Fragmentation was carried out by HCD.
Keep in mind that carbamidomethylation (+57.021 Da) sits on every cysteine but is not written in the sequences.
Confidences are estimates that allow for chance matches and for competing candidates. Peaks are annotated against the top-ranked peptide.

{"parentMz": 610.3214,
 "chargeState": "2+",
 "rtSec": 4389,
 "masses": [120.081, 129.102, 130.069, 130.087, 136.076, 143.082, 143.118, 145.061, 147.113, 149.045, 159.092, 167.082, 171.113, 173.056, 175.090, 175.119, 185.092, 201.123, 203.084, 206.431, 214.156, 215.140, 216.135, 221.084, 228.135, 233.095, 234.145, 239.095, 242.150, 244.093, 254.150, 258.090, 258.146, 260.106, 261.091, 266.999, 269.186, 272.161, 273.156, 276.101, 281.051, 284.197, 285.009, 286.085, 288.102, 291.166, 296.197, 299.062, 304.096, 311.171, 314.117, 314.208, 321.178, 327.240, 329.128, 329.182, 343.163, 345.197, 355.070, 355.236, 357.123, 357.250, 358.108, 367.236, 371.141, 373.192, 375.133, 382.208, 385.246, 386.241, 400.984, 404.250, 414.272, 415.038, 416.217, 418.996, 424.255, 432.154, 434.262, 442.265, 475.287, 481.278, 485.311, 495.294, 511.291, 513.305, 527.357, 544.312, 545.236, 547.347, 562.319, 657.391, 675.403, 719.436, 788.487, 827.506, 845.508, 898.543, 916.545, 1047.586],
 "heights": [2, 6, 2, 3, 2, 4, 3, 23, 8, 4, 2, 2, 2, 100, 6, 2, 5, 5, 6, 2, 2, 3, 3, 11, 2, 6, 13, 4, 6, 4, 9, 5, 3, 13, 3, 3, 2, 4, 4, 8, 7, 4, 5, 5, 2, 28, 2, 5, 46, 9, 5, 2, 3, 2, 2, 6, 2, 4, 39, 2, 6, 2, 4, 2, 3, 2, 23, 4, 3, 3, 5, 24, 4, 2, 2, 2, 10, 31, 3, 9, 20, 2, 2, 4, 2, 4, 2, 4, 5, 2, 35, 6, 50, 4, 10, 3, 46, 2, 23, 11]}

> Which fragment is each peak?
[(147.113, "y1"), (234.145, "y2"), (291.166, "y3"), (404.250, "y4"), (475.287, "y5"), (562.319, "y6"), (675.403, "y7"), (788.487, "y8"), (845.508, "y9"), (916.545, "y10"), (1047.586, "y11"), (173.056, "b1"), (304.096, "b2"), (375.133, "b3"), (432.154, "b4"), (545.236, "b5"), (129.102, "y1-H2O"), (130.087, "y1-NH3"), (216.135, "y2-H2O"), (273.156, "y3-H2O"), (386.241, "y4-H2O"), (544.312, "y6-H2O"), (657.391, "y7-H2O"), (898.543, "y10-H2O"), (286.085, "b2-H2O"), (357.123, "b3-H2O"), (145.061, "a1"), (276.101, "a2"), (143.118, "GI-CO internal"), (171.113, "GI internal"), (175.090, "MA-CO internal"), (201.123, "LS internal"), (203.084, "MA internal"), (242.150, "AGI internal"), (254.150, "LSA-H2O internal"), (258.146, "LGS internal"), (260.106, "MAG internal"), (272.161, "LSA internal"), (284.197, "GIL internal"), (296.197, "ILS-H2O internal"), (314.208, "ILS internal"), (329.182, "SALG internal"), (355.236, "AGIL internal"), (373.192, "MAGI internal"), (385.246, "ILSA internal")]

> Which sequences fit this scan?
1) [+43.0058]-EMAGILSALGSK (confidence 99%)

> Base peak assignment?
For m/z 173.056, the assignment is b1: the first residue (E), charge 1+.

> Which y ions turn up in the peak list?
y1, y2, y3, y4, y5, y6, y7, y8, y9, y10 and y11.